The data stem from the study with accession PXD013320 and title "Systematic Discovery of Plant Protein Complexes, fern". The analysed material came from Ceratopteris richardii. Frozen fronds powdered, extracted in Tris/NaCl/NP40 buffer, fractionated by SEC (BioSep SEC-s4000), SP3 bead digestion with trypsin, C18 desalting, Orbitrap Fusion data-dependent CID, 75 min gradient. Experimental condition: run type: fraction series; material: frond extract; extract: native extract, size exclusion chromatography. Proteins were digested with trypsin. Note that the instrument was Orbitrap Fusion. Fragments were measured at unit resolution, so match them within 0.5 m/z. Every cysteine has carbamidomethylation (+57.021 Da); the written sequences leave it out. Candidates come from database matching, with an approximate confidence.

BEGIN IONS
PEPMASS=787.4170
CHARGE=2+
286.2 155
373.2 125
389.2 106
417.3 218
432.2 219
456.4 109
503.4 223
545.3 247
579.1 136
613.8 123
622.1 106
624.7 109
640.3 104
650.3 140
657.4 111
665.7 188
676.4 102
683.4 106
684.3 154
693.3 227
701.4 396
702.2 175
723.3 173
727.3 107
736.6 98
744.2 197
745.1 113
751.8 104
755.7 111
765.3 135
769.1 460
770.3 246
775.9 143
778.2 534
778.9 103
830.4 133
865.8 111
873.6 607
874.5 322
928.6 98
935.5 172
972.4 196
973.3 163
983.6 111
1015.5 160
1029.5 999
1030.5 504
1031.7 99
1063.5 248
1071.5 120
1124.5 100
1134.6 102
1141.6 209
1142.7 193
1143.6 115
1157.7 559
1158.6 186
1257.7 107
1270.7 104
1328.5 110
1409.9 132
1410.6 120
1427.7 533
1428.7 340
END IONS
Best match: ATMLQGVEQLADAVK (very strong)
Formula: C67H116N18O23S
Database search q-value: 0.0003
Fragment ions:
b3-H2O	286.2
a4	389.2
b4	417.3
y4	432.2
y5	503.4
b5	545.3
b7-H2O	683.4
b7	701.4
y7-NH3	727.3
prec-H2O++	778.2
b8	830.4
y8	873.6
y8 isotope	874.5
y9	972.4
y10	1029.5
y10 isotope	1030.5
b10	1071.5
b11-H2O	1124.5
y11	1157.7
y11 isotope	1158.6
b12	1257.7
y12	1270.7
b14-H2O	1409.9
b14	1427.7
b14 isotope	1428.7